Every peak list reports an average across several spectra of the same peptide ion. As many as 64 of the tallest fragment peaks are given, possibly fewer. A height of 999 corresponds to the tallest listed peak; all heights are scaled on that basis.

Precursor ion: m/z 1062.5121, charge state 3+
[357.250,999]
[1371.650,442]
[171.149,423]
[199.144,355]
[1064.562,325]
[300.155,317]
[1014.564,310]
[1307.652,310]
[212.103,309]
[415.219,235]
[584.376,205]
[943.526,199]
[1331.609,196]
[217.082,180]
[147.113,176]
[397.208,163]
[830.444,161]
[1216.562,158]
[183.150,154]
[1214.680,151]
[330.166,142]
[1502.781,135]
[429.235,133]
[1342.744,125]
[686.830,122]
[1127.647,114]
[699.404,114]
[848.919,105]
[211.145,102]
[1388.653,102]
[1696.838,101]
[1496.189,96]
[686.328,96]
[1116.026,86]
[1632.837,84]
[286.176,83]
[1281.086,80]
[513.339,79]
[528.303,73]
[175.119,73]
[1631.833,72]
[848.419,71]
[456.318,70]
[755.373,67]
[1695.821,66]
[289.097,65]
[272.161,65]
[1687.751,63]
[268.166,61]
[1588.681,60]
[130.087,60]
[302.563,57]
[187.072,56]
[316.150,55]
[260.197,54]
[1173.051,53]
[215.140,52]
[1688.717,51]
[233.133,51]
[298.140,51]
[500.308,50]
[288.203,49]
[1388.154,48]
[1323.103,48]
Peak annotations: y1 (175.119); y11++ (686.328); y11++ 13C (686.830); y14++ (848.419); y14++ 13C (848.919); b22++ (1173.051); y11-CH4SO (1307.652); y11 (1371.650); y14-CH4SO (1631.833); y14-CH4SO 13C (1632.837); y14 (1695.821); y14 13C (1696.838)
Best candidate: IAATM[Oxidation]DNAQKGEIMPNIPQM[Oxidation]SAFWYAVR
How sure: doubtful, 30%
Other candidates: IAATMDNAQKGEIM[Oxidation]PNIPQM[Oxidation]SAFWYAVR [doubtful, 25%]
The peaks do not settle the modification site.

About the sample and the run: The sample derives from Escherichia coli. Fragmented by HCD.